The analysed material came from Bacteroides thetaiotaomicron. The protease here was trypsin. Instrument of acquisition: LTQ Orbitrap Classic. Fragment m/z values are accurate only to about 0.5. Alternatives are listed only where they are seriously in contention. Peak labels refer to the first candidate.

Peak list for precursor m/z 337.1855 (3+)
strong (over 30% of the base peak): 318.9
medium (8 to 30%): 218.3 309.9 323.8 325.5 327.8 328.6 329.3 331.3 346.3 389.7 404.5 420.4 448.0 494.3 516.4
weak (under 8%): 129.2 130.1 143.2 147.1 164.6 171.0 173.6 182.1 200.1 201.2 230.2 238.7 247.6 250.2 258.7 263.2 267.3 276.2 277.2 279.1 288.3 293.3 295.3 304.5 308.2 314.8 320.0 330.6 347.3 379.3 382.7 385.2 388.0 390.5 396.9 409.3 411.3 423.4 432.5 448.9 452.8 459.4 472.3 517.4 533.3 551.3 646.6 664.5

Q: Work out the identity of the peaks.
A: y1 (147.1), y2 (218.3), y3 (346.3), y4 (459.4), y5 (516.4), y5(2+) (258.7), y8(2+) (420.4), b3 (308.2), b5 (494.3), b6 (551.3), b6(2+) (276.2), b7 (664.5), y1-H2O (129.2), y2-NH3 (201.2), a2 (143.2), p-H2O(3+) (331.3), y5+i (517.4)

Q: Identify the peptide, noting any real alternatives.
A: GLHGEGLQAK, probability 99%

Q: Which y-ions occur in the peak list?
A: y1, y2, y3, y4, y5 and y8.

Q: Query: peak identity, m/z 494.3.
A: m/z 494.3, ion b5, the first 5 residues (GLHGE), charge 1+.